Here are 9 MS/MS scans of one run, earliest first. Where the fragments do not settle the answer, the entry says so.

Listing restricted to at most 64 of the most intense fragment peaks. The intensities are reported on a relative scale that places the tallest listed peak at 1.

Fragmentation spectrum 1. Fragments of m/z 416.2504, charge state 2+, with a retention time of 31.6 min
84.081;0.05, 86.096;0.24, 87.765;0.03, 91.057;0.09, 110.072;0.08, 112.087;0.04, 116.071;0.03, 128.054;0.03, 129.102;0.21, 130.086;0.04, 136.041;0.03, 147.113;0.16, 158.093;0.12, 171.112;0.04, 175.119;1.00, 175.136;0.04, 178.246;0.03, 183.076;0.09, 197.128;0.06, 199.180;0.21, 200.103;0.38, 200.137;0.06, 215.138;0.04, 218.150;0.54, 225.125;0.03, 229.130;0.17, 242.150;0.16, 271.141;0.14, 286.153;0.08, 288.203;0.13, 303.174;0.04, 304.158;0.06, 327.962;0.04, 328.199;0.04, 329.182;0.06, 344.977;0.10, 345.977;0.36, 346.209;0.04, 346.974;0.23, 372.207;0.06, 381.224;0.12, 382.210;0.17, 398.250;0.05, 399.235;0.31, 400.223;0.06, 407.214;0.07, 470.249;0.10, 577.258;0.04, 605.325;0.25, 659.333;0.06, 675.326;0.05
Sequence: [Acetyl]-KASATLAK
ID confidence: 0.75
Other contenders: K[Acetyl]ASATLAK, 0.15
Measured neutral mass: 830.486 Da
Labelled peaks, assuming the first: {"218.150": "y2", "86.096": "L/I immonium", "129.102": "y1-H2O", "382.210": "b4-H2O", "147.113": "y1", "242.150": "b2", "329.182": "b3", "400.223": "b4", "84.081": "K-NH3 immonium", "130.086": "y1-NH3", "171.112": "b1", "225.125": "b2-NH3"}

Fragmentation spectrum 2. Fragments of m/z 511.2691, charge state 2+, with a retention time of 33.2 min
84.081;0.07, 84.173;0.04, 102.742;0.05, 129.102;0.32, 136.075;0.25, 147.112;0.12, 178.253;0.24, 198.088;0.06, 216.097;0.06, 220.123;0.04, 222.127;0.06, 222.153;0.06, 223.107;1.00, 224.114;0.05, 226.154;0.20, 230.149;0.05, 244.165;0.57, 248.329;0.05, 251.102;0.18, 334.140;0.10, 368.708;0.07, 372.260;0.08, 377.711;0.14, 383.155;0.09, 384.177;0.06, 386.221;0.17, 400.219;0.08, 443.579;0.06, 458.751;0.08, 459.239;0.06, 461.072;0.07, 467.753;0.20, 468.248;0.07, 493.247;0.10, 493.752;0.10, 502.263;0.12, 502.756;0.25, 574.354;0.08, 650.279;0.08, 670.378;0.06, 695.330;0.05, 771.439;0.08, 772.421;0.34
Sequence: SYT[Dehydrated]NTTKPK
ID confidence: 0.55
Other contenders: SYTNT[Dehydrated]TKPK, 0.15; SYTNTT[Dehydrated]KPK, 0.15; another sequence or form, 0.15
Measured neutral mass: 1020.524 Da
Labelled peaks, assuming the first: {"223.107": "a2", "244.165": "y2", "129.102": "y1-H2O", "502.756": "precursor-NH3^2", "136.075": "Y immonium", "226.154": "y2-H2O", "467.753": "y8^2", "251.102": "b2", "386.221": "y7^2", "377.711": "y7-NH3^2", "147.112": "y1", "502.263": "precursor-H2O^2", "334.140": "b3", "372.260": "y3", "650.279": "b6", "771.439": "y7", "574.354": "y5", "458.751": "y8-H2O^2", "84.081": "K-NH3 immonium", "198.088": "T[Dehydrated]N internal", "459.239": "y8-NH3^2", "216.097": "NT internal", "230.149": "TK internal"}

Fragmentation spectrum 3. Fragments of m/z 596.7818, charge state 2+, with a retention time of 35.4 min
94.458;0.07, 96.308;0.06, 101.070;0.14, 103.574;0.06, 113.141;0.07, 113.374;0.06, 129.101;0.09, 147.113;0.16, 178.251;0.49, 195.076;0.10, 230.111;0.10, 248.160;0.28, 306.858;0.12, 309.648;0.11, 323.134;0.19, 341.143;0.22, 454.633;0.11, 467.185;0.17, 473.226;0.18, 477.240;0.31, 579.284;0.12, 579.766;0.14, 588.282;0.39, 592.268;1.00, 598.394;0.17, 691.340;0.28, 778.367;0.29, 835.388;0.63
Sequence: QTQGSVN[Deamidated]GSASR
ID confidence: 0.99
Other contenders: nothing close
PTMs: deamidation on N7; Molecular formula: C45H77N17O21; Precursor mass error: +0.9 ppm; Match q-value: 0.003; Measured neutral mass: 1191.549 Da
Labelled peaks: {"592.268": "y6", "835.388": "y9", "477.240": "y5", "778.367": "y8", "691.340": "y7", "341.143": "b3-NH3", "473.226": "y10-H2O^2", "101.070": "a1", "230.111": "b2"}

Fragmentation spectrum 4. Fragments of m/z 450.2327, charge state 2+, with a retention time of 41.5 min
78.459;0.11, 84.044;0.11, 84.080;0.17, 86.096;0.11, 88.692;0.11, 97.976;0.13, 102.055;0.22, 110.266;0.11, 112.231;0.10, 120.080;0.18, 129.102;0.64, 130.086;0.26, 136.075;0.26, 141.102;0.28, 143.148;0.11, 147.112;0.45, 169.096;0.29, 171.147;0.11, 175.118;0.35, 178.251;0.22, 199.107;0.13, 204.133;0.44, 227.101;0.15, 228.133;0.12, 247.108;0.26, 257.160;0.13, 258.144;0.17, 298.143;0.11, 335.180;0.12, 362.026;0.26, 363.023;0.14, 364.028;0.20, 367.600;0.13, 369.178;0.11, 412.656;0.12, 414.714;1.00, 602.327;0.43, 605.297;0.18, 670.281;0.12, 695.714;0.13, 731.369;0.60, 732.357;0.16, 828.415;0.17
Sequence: APEAQQQK
ID confidence: 0.98
Other contenders: nothing close
PTMs: none; Molecular formula: C37H62N12O14; Precursor mass error: +0.0 ppm; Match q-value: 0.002; Measured neutral mass: 898.451 Da; Termini: one end was not made by the enzyme
Labelled peaks: {"414.714": "y7^2", "129.102": "y1-H2O", "731.369": "y6", "147.112": "y1", "602.327": "y5", "169.096": "b2", "141.102": "a2", "130.086": "y1-NH3", "102.055": "E immonium", "84.080": "K-NH3 immonium", "258.144": "y2-NH3", "828.415": "y7", "257.160": "y2-H2O", "84.044": "E-H2O immonium", "298.143": "b3", "369.178": "b4"}

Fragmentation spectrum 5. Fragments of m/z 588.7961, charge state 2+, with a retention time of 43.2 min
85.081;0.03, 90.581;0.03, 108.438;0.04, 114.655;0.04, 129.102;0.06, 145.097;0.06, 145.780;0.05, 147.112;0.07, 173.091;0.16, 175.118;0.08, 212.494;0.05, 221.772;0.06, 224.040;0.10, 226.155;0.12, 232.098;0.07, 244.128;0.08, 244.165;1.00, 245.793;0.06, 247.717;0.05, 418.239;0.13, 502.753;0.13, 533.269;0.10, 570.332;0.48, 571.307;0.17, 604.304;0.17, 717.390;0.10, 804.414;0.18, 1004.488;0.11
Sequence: TAAESIAN[Deamidated]DRK
ID confidence: 0.99
Other contenders: nothing close
PTMs: deamidation on N8; Molecular formula: C47H81N15O20; Precursor mass error: -0.5 ppm; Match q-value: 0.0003; Measured neutral mass: 1175.578 Da
Labelled peaks: {"804.414": "y7", "604.304": "y5", "173.091": "b2", "502.753": "y9^2", "418.239": "y3", "1004.488": "y9", "533.269": "y4", "717.390": "y6", "244.128": "b3", "147.112": "y1", "129.102": "y1-H2O", "145.097": "a2"}

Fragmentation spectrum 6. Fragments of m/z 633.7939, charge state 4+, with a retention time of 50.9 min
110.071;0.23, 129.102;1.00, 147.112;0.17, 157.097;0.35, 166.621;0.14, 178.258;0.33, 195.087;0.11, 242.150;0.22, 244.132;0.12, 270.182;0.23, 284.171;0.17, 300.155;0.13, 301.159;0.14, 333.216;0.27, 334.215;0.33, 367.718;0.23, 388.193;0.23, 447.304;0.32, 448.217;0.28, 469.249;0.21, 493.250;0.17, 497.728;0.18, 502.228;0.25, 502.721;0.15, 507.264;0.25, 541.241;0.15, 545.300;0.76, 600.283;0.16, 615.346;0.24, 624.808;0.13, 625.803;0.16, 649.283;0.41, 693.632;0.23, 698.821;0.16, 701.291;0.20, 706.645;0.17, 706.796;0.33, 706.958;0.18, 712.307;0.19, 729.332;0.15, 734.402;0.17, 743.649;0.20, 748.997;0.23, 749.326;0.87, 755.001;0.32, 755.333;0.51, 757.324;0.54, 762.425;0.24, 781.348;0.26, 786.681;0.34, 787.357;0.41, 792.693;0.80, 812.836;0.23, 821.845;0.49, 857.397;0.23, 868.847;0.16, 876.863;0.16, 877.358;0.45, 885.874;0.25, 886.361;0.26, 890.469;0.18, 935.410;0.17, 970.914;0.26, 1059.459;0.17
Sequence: GVLQGHAVQETDDTSHQEAAC[+71.0371]HK
ID confidence: 0.90
Other contenders: nothing close
Measured neutral mass: 2531.146 Da
Labelled peaks: {"129.102": "a2", "792.693": "y21^3", "757.324": "y13^2", "755.333": "y20^3 isotope", "821.845": "y14^2", "877.358": "y15-NH3^2", "649.283": "y11^2", "157.097": "b2", "706.796": "y12^2", "755.001": "y20^3", "970.914": "y17^2", "885.874": "y15^2", "762.425": "b8", "812.836": "y14-H2O^2", "857.397": "y7", "110.071": "H immonium", "270.182": "b3", "242.150": "LQ internal", "712.307": "y19^3", "497.728": "y8^2", "890.469": "b9", "284.171": "y2", "935.410": "y16^2", "1059.459": "y19-NH3^2", "147.112": "y1", "600.283": "y5", "876.863": "y15-H2O^2", "729.332": "y6", "541.241": "y9^2", "195.087": "GH internal"}

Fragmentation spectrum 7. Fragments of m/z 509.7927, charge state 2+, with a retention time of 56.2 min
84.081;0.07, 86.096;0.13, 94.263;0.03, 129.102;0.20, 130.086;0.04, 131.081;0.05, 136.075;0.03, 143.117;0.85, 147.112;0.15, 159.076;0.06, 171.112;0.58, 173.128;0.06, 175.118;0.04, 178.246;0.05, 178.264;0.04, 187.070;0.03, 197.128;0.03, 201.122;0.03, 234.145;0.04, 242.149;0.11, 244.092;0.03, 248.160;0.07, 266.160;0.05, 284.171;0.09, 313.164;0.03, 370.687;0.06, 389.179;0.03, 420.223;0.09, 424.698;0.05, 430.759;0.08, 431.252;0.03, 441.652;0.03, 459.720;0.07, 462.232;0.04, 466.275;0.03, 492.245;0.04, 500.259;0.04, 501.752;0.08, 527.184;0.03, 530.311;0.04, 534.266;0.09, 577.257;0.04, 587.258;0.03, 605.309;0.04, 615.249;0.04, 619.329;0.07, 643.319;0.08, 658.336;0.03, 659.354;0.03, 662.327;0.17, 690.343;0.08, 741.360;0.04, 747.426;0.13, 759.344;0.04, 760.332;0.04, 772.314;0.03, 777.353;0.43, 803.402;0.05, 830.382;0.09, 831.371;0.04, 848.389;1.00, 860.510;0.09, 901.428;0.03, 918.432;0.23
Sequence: SALKEEITK
ID confidence: 0.90
Other contenders: nothing close
PTMs: none; Molecular formula: C44H79N11O16; Precursor mass error: +0.2 ppm; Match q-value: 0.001; Measured neutral mass: 1017.571 Da; Termini: one end was not made by the enzyme
Labelled peaks: {"129.102": "y1-H2O", "147.112": "y1", "86.096": "L/I immonium", "747.426": "y6", "860.510": "y7", "430.759": "y7^2", "619.329": "y5", "248.160": "y2", "84.081": "K-NH3 immonium", "159.076": "b2", "131.081": "a2", "130.086": "y1-NH3", "466.275": "y8^2", "658.336": "b6"}

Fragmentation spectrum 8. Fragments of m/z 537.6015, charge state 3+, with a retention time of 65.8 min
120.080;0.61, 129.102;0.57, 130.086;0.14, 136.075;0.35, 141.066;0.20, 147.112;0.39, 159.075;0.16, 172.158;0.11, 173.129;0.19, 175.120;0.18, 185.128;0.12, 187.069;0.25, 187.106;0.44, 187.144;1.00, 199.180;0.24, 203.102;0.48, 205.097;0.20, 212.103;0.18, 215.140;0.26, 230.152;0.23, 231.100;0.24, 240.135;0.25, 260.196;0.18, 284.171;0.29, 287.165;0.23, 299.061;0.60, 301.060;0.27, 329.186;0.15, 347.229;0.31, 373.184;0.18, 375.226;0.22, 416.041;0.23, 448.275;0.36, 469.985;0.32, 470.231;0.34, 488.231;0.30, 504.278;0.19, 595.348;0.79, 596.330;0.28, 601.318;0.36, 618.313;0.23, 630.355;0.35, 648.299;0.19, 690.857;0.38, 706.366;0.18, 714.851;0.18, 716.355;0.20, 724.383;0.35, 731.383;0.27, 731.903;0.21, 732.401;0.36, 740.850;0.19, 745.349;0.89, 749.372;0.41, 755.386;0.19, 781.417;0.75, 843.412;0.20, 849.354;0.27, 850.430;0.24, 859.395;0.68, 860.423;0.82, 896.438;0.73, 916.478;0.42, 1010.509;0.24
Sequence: TEKEINN[Deamidated]GEFTSIK
ID confidence: 0.95
Other contenders: nothing close
PTMs: deamidation on N7; Molecular formula: C69H111N17O27; Precursor mass error: -0.5 ppm; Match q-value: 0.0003; Measured neutral mass: 1609.783 Da
Labelled peaks: {"595.348": "y5", "781.417": "y7", "896.438": "y8", "120.080": "F immonium", "129.102": "y1-H2O", "203.102": "a2", "147.112": "y1", "690.857": "y12^2", "601.318": "b5", "448.275": "y4", "724.383": "y6", "470.231": "b4-H2O", "347.229": "y3", "488.231": "b4", "231.100": "b2", "755.386": "y13^2", "706.366": "y6-H2O", "260.196": "y2", "130.086": "y1-NH3"}

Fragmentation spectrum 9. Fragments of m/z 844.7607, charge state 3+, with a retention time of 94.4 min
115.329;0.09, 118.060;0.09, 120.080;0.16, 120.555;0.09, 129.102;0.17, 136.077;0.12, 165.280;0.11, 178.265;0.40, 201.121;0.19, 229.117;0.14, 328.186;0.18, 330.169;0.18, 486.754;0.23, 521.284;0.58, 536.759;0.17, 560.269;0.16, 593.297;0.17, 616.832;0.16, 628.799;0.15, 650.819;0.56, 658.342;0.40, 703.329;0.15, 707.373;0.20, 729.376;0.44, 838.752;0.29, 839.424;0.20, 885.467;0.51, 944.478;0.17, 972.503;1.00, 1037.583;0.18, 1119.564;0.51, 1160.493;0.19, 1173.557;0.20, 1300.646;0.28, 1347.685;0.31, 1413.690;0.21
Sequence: LKDN[Deamidated]HATYQLDLFSGVAHGFAAR
ID confidence: 0.70
Other contenders: LKDNHATYQ[Deamidated]LDLFSGVAHGFAAR, 0.10; another sequence or form, 0.20
Measured neutral mass: 2531.260 Da
Labelled peaks, assuming the first: {"972.503": "y10", "521.284": "y5", "650.819": "b11^2", "1119.564": "y11", "885.467": "y9", "729.376": "y7", "658.342": "y6", "1347.685": "y13", "838.752": "precursor-H2O^3", "486.754": "y10^2", "1413.690": "b12", "593.297": "b10^2", "536.759": "b9^2", "120.080": "F immonium", "616.832": "y12^2", "229.117": "LD internal", "136.077": "Y immonium"}

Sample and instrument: Sample conditions: organism: Saccharomyces cerevisiae. enzyme=trypsin. Precursor fragmentation: HCD.